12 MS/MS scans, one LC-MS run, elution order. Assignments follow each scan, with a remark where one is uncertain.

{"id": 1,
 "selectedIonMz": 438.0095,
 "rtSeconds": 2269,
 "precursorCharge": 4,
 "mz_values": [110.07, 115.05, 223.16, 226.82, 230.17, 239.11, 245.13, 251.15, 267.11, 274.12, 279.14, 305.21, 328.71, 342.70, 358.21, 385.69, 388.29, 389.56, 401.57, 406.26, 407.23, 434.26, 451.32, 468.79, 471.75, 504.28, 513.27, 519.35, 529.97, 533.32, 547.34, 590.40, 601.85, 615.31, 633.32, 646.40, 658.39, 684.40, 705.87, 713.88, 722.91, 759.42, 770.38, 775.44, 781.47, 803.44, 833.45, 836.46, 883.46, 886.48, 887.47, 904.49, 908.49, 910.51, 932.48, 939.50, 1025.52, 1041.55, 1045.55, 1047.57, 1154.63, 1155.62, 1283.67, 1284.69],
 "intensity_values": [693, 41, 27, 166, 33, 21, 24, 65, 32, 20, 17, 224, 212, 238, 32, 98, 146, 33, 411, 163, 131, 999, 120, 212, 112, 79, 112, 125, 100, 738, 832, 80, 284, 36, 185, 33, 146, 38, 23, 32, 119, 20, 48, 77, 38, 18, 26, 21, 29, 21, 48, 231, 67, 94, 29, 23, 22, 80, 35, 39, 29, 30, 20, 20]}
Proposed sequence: (tmtpro)-ELHEETVRK(tmtpro)
ID confidence: 99%
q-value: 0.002 | Measured neutral mass: 1748.009 Da
Assigned peaks: 110.07 imm H; 223.16 int(LH-CO); 239.11 int(HE-CO); 251.15 int(LH); 267.11 int(HE); 305.21 cleaved tag; 342.70 b_3 2+; 401.57 y_7 3+; 406.26 a_1; 407.23 b_4 2+; 434.26 b_1; 451.32 y_1; 468.79 y_5 2+; 471.75 b_5 2+; 513.27 b_6-H2O 2+; 519.35 a_2; 533.32 y_6 2+; 547.34 b_2; 590.40 y_2-NH3; 601.85 y_7 2+; 658.39 y_8 2+; 684.40 b_3; 1025.52 b_6-H2O

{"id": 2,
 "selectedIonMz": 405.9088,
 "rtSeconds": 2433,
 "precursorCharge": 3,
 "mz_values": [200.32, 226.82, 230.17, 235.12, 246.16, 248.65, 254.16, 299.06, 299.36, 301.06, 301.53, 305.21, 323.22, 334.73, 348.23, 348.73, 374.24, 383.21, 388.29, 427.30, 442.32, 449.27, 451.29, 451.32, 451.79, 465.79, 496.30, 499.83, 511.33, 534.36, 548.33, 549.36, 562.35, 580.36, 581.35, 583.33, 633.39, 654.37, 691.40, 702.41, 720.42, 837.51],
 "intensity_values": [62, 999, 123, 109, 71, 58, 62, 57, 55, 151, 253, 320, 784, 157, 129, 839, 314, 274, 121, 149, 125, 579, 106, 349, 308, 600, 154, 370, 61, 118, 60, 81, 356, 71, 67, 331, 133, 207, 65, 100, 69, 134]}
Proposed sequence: (tmtpro)-SGLASLHAR
ID confidence: 99%
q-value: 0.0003 | Measured neutral mass: 1214.705 Da
Assigned peaks: 246.16 y_2; 248.65 y_4 2+; 305.21 cleaved tag; 383.21 y_3; 449.27 b_2; 496.30 y_4; 534.36 a_3; 562.35 b_3; 583.33 y_5; 633.39 b_4; 654.37 y_6; 702.41 b_5-H2O; 720.42 b_5

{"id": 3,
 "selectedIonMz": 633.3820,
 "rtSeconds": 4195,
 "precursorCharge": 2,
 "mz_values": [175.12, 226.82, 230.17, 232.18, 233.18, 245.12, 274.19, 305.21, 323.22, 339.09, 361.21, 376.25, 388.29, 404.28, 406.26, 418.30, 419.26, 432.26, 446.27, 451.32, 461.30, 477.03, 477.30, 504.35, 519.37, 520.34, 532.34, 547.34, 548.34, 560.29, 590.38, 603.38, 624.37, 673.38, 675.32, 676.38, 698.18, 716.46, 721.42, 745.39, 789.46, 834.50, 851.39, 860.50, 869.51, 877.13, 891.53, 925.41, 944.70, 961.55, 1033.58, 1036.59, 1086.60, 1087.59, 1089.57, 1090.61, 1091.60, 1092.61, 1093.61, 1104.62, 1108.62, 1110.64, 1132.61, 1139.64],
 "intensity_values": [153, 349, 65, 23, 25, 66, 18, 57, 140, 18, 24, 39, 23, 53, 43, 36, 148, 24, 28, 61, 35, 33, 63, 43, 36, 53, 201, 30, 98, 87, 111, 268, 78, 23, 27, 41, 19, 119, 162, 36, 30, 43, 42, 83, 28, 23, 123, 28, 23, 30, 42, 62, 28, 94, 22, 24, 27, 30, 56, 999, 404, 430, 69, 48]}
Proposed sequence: (tmtpro)-TALMLGISR
ID confidence: 99%
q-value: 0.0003 | Measured neutral mass: 1264.749 Da
Assigned peaks: 175.12 y_1; 245.12 y_2-NH3; 305.21 cleaved tag; 406.26 b_1; 432.26 y_4; 477.30 b_2; 590.38 b_3; 624.37 precursor-H2O 2+; 676.38 y_6; 721.42 b_4; 789.46 y_7; 834.50 b_5; 860.50 y_8; 891.53 b_6

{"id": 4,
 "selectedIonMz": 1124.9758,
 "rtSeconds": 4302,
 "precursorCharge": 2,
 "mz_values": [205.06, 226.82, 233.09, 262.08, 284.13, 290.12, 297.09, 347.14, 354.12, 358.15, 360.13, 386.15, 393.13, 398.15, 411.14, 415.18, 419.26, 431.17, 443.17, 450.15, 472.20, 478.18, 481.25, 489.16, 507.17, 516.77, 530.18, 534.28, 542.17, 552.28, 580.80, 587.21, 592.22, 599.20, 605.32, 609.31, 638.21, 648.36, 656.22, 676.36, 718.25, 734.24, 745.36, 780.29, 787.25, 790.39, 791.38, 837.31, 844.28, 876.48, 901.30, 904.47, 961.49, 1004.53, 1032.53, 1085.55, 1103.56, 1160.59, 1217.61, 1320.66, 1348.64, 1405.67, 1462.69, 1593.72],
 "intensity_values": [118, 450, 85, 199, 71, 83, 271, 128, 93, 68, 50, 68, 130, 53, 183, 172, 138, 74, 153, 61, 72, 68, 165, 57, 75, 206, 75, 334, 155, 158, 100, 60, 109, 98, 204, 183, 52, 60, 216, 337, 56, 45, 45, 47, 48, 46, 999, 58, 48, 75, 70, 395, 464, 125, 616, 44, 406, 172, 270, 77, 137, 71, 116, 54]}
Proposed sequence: (tmtpro)-NDAADLGAAGGMGGMGGMGGM(ox)M
ID confidence: 70%
Other possibilities: (tmtpro)-NDAADLGAAGGMGGMGGMGGMM(ox) (25%)
The site of the modification is ambiguous.
Measured neutral mass: 2247.937 Da
Assigned peaks under the best match: 205.06 int(GM(ox)); 233.09 y_2-CH4SO; 262.08 int(GGM(ox)); 290.12 y_3-CH4SO; 297.09 y_2; 347.14 y_4-CH4SO; 354.12 y_3; 393.13 y_4-H2O; 411.14 y_4; 419.26 b_1; 478.18 y_5-CH4SO; 534.28 b_2; 542.17 y_5; 592.22 y_7-CH4SO; 599.20 y_6; 605.32 b_3; 648.36 a_4; 656.22 y_7; 676.36 b_4; 780.29 y_9-CH4SO; 787.25 y_8; 791.38 b_5; 837.31 y_10-CH4SO; 844.28 y_9; 876.48 a_6; 901.30 y_10; 904.47 b_6; 961.49 b_7; 1004.53 a_8; 1032.53 b_8; 1085.55 b_9-H2O; 1103.56 b_9; 1160.59 b_10; 1217.61 b_11; 1320.66 a_12; 1348.64 b_12; 1405.67 b_13; 1462.69 b_14; 1593.72 b_15

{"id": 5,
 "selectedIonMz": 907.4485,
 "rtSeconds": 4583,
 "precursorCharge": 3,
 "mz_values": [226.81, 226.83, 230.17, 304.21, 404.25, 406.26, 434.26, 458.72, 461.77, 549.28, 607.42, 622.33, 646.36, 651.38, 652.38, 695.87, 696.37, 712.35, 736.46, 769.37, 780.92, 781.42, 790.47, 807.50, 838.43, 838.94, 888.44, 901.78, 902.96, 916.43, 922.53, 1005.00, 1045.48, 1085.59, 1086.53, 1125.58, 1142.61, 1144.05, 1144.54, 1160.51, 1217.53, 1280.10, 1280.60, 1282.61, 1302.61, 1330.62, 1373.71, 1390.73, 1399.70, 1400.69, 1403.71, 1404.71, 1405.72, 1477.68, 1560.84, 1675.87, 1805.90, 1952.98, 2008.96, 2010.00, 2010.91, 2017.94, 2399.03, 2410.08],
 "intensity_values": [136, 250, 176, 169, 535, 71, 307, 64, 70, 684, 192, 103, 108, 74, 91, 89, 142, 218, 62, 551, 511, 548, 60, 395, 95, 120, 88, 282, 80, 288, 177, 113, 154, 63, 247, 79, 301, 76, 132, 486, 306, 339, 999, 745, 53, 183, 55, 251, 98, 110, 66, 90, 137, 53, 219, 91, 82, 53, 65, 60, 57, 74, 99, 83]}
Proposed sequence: (tmtpro)-EDYGFEDGLFTGYDAEK(tmtpro)R
ID confidence: 99%
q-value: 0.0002 | Measured neutral mass: 2719.324 Da
Assigned peaks: 304.21 y_2 2+; 404.25 y_4 2+; 406.26 a_1; 434.26 b_1; 461.77 y_5 2+; 549.28 b_2; 607.42 y_2; 622.33 y_8 2+; 695.87 y_9 2+; 696.37 y_9 2+ isotope; 712.35 b_3; 736.46 y_3; 769.37 b_4; 780.92 y_11 2+; 781.42 y_11 2+ isotope; 790.47 y_4-NH3; 807.50 y_4; 838.43 y_12 2+; 838.94 y_12 2+ isotope; 888.44 a_5; 901.78 precursor-NH3 3+; 902.96 y_13 2+; 916.43 b_5; 922.53 y_5; 1005.00 y_15 2+; 1045.48 b_6; 1085.59 y_6; 1086.53 y_16 2+; 1125.58 y_7-NH3; 1142.61 y_7; 1144.05 y_17 2+; 1144.54 y_17 2+ isotope; 1160.51 b_7; 1217.53 b_8; 1302.61 a_9; 1330.62 b_9; 1373.71 y_9-NH3; 1390.73 y_9; 1477.68 b_10; 1560.84 y_11; 1675.87 y_12

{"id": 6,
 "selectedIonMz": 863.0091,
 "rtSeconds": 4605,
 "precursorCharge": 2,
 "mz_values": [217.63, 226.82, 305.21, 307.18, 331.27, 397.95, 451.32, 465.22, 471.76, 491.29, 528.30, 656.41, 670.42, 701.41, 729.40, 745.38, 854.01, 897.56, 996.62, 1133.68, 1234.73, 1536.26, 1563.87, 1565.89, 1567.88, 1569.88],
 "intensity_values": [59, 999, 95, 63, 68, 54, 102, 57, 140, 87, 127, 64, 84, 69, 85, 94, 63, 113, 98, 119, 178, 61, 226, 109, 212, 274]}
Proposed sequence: (tmtpro)-WTHVNIPLVVSR
ID confidence: 90%
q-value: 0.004 | Measured neutral mass: 1724.004 Da
Assigned peaks: 305.21 cleaved tag; 491.29 b_1; 528.30 b_6 2+; 670.42 y_6; 701.41 a_3; 729.40 b_3; 854.01 precursor-H2O 2+; 897.56 y_8; 996.62 y_9; 1133.68 y_10; 1234.73 y_11

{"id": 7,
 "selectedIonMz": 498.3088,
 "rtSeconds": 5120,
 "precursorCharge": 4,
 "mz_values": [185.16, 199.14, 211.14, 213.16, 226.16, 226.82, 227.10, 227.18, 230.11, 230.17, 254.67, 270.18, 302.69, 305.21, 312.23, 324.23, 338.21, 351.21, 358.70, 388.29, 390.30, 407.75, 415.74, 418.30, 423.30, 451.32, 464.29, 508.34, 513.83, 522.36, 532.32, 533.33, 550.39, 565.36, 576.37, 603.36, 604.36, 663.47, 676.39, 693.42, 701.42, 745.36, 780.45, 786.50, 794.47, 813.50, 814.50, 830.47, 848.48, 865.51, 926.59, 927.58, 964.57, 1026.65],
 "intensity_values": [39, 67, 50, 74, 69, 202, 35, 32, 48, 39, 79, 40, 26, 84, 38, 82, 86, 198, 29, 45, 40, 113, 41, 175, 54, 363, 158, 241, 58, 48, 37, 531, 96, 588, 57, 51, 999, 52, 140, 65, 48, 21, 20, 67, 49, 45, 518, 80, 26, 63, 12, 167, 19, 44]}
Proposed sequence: (tmtpro)-LDAPLIVVATQGGK(tmtpro)
ID confidence: 99%
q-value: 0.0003 | Measured neutral mass: 1989.206 Da
Assigned peaks: 185.16 int(IV-CO); 199.14 int(VV); 211.14 int(PL); 213.16 int(IV); 226.16 y_1 2+; 227.18 int(LI); 230.11 int(TQ); 254.67 y_2 2+; 270.18 int(VVA); 305.21 cleaved tag; 312.23 int(IVV); 324.23 int(PLI); 390.30 a_1; 418.30 b_1; 423.30 int(PLIV); 451.32 y_1; 508.34 y_2; 522.36 int(PLIVV); 532.32 y_8 2+; 533.33 b_2; 565.36 y_3; 576.37 a_3; 604.36 b_3; 676.39 y_4-NH3; 693.42 y_4; 701.42 b_4; 786.50 a_5; 794.47 y_5; 814.50 b_5; 848.48 y_6-NH3; 865.51 y_6; 927.58 b_6; 964.57 y_7; 1026.65 b_7

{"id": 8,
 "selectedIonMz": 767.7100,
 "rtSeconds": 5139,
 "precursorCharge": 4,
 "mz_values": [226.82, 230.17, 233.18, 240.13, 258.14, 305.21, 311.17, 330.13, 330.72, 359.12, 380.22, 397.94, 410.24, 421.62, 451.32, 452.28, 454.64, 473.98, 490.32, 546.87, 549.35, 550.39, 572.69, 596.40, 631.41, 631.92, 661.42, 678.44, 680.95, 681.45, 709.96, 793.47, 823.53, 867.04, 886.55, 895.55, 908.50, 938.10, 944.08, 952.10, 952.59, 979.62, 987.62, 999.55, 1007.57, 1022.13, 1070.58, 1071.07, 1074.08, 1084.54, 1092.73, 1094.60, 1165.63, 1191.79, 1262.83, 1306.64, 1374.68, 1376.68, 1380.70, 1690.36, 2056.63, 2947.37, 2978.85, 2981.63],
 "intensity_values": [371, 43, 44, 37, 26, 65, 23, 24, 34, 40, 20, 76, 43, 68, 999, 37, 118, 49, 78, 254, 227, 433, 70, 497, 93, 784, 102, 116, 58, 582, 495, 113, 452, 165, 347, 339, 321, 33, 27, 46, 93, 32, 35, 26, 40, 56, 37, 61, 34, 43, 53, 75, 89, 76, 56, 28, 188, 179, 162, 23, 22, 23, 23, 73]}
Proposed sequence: (tmtpro)-EK(tmtpro)ILVAVGNISGIASVDDQVK(tmtpro)
ID confidence: 99%
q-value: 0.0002 | Measured neutral mass: 3066.811 Da
Assigned peaks: 240.13 int(ISG-H2O); 258.14 int(ISG); 305.21 cleaved tag; 330.13 int(VDD); 359.12 int(DDQ); 451.32 y_1; 490.32 b_3 2+; 546.87 b_4 2+; 550.39 y_2; 596.40 b_5 2+; 631.92 b_6 2+; 661.42 y_3-NH3; 678.44 y_3; 681.45 b_7 2+; 709.96 b_8 2+; 793.47 y_4; 823.53 b_10 2+; 867.04 b_11 2+; 886.55 b_12-H2O 2+; 895.55 b_12 2+; 908.50 y_5; 952.10 b_13 2+; 987.62 b_14 2+; 1007.57 y_6; 1022.13 b_15-H2O 2+; 1092.73 b_4; 1094.60 y_7; 1165.63 y_8; 1191.79 b_5; 1262.83 b_6

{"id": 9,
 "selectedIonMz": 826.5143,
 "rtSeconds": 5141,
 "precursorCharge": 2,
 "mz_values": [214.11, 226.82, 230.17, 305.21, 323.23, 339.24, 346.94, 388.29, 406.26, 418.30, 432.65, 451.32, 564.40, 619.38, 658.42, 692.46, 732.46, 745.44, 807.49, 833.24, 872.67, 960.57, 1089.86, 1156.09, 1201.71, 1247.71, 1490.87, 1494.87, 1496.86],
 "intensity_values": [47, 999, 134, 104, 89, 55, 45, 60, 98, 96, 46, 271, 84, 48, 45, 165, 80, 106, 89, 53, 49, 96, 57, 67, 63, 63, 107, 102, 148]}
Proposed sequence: (tmtpro)-LNSLLDGALK(tmtpro)
ID confidence: 99%
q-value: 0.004 | Measured neutral mass: 1651.014 Da
Assigned peaks: 305.21 cleaved tag; 418.30 b_1; 451.32 y_1; 564.40 y_2; 619.38 b_3; 692.46 y_4; 732.46 b_4; 807.49 y_5; 960.57 b_6; 1201.71 b_9

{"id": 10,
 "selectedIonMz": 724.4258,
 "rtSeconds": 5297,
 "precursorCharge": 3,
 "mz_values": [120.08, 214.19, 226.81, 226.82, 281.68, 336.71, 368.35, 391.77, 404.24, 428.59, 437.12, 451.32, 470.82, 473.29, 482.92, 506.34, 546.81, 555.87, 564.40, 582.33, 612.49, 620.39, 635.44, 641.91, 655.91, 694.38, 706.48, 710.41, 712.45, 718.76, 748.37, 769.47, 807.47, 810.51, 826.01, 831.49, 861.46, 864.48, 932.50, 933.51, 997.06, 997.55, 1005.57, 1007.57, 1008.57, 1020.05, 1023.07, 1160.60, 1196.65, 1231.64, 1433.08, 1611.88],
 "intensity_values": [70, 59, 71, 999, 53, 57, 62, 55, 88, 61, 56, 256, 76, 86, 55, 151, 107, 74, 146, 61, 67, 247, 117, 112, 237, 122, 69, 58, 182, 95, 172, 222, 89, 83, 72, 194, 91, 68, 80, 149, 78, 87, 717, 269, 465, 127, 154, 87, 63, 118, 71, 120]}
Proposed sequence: (tmtpro)-VRPGILAVEALNLMQSR
ID confidence: 99%
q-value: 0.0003 | Measured neutral mass: 2170.256 Da
Assigned peaks: 470.82 b_6 2+; 506.34 b_7 2+; 555.87 b_8 2+; 620.39 b_9 2+; 655.91 b_10 2+; 712.45 b_11 2+; 718.76 precursor-NH3 3+; 748.37 y_6; 769.47 b_12 2+; 810.51 b_5-NH3; 826.01 b_13 2+; 861.46 y_7; 932.50 y_8; 1160.60 y_10; 1231.64 y_11; 1611.88 y_15

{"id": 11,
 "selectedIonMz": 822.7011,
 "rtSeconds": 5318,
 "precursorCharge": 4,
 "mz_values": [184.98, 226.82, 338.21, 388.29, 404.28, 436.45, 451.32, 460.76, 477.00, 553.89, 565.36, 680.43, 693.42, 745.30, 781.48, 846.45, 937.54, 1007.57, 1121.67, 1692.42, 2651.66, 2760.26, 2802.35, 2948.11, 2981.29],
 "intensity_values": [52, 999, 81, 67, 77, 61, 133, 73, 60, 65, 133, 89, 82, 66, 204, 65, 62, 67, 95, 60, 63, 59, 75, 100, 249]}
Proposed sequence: (tmtpro)-VLYTPEIAENQQM(ox)ISLLSPFQNK(tmtpro)
ID confidence: 90%
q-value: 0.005 | Measured neutral mass: 3286.775 Da
Assigned peaks: 404.28 b_1; 451.32 y_1; 460.76 y_5-NH3 2+; 565.36 y_2; 680.43 b_3; 693.42 y_3; 781.48 b_4; 937.54 y_5; 1007.57 b_6

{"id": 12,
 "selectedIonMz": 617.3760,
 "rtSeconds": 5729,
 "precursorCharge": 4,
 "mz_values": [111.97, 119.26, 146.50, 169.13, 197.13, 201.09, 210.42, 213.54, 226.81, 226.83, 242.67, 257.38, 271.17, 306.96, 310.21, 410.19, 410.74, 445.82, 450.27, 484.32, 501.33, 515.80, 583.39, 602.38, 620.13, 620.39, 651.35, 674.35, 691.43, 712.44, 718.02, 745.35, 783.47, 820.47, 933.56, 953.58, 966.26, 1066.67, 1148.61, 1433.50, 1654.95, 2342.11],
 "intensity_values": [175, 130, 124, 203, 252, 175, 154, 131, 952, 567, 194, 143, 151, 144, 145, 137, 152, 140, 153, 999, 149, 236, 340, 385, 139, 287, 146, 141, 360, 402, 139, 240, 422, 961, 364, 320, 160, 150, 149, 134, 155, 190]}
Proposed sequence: (tmtpro)-LTTAELPVIASLGIAEVPVIR
ID confidence: 99%
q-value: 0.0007 | Measured neutral mass: 2465.475 Da
Assigned peaks: 169.13 int(PV-CO); 197.13 int(PV); 201.09 int(AE); 242.67 y_4 2+; 271.17 y_2-NH3; 310.21 int(LPV); 484.32 y_4; 501.33 b_2-H2O; 583.39 y_5; 602.38 b_3-H2O; 620.39 b_3; 691.43 b_4; 712.44 y_6; 783.47 y_7; 820.47 b_5; 933.56 b_6; 953.58 y_9; 1066.67 y_10

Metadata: Proteolysis was carried out with trypsin. MS used: Orbitrap Fusion Lumos.